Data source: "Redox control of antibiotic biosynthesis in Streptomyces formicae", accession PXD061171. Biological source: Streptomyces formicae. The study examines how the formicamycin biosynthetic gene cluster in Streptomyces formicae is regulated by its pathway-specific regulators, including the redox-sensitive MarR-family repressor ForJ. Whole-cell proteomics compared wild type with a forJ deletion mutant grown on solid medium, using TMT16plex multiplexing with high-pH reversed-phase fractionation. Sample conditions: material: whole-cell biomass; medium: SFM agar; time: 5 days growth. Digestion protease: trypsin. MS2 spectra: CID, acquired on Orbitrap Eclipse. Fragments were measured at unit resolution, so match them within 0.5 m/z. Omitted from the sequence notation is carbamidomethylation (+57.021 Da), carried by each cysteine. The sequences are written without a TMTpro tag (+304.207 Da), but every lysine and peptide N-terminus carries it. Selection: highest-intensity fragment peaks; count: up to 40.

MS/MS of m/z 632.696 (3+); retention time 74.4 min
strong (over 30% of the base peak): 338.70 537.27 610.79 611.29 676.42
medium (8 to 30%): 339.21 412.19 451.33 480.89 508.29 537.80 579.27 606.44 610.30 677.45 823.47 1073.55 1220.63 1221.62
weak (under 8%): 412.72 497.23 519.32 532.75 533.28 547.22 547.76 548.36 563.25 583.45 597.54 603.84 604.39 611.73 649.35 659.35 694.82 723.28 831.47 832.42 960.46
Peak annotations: y4 2+ (338.70); y5 2+ (412.19); y1 (451.33); b7 2+ (480.89); y2 (508.29); b8 2+ (537.27); y3 (579.27); y9 2+ (597.54); b9 2+ (610.79); y4 (676.42); y4 iso1 (677.45); b11 2+ (694.82); b12 2+ (723.28); y5 (823.47); b7 (960.46); b8 (1073.55); b9 (1220.63); b9 iso1 (1221.62)
Best match: GPDETGVLFPAGK [99%]
PTMs: only the fixed ones
Molecular formula: C74[13C]14H140N16[15N]4O25
Explained intensity: 73%
Source protein: Integrin-like protein (KY5_4226c, A0A291QCP1)
Location: 290-302
Order taken from the database: G1-E4, T5-V7